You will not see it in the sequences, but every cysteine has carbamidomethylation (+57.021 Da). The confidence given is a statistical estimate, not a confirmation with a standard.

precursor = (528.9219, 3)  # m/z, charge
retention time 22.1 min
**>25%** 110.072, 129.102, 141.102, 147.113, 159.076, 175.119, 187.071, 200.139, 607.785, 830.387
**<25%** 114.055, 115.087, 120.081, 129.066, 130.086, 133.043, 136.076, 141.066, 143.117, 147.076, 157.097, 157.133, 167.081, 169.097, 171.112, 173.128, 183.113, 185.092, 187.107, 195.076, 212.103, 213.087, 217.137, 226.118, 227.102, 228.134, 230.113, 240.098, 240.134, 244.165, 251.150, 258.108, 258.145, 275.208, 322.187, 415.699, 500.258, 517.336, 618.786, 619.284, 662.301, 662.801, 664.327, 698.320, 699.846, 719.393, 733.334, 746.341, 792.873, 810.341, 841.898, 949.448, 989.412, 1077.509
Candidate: DAALHQDDSDLEKK [secure, 99%]
Mods: none
Monoisotopic mass: 1583.7427 Da
Precursor mass error: +0.7 ppm
Explained intensity: 52%
Bonds covered: 9 of 13
Protein match: Dynein cytoplasmic 1 intermediate chain 2 (DYNC1I2, A0A671YPM8)
Protein's organism: Sparus aurata
Measured neutral mass: 1583.744 Da
Peak identities:
a2	159.076
y1-H2O	129.102
b2	187.071
H immonium	110.072
y1	147.113
y10^2	607.785
b3	258.108
y1-NH3	130.086
b6-NH3	619.284
y2	275.208
y12^2	699.846
y8	949.448
EK-H2O internal	240.134
y6	719.393
y4	517.336
b3-H2O	240.098
parent^2	792.873
EK internal	258.145
y11^2	664.327
a3	230.113
LH internal	251.150
ALH internal	322.187
y9	1077.509

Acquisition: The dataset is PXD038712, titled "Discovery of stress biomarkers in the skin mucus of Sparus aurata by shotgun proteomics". The material is from Sparus aurata. Recorded for this sample: material: skin mucus; treatment: hypoxia. Proteolytic enzyme: trypsin. Instrument: Q Exactive.